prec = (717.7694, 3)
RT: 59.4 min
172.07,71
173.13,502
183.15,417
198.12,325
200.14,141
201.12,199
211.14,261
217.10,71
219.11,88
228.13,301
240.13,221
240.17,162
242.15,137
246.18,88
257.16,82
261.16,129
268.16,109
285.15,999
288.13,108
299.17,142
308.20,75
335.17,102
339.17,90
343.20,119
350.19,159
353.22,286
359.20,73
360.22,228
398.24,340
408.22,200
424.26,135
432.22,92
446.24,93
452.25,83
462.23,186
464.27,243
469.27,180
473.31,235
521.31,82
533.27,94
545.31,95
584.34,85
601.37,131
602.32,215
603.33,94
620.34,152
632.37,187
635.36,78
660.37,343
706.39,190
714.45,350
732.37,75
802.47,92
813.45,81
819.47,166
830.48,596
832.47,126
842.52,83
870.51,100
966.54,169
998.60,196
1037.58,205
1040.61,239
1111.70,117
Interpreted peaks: [(240.17, "a2+"), (246.18, "y2+"), (268.16, "b2+"), (285.15, "int. IGN"), (308.20, "int. PLP"), (343.20, "y3-NH3+"), (360.22, "y3+"), (398.24, "int. IIGN"), (469.27, "int. NILQ"), (473.31, "y4+"), (584.34, "y5-NH3+"), (601.37, "y5+"), (602.32, "b6-H2O+"), (620.34, "b6+"), (714.45, "y6+"), (830.48, "b8+"), (998.60, "y9+"), (1040.61, "b10+"), (1111.70, "y10+")]
Ranking:
1. [Carbamidomethyl]-LPPGPTPLPIIGNILQINVK	tentative, 50%
2. something unlisted	tentative, 50%
Measured neutral mass: 2150.286 Da

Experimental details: Conditions of this sample: genotype: wild type. Digestion: trypsin. The method of fragmentation was HCD.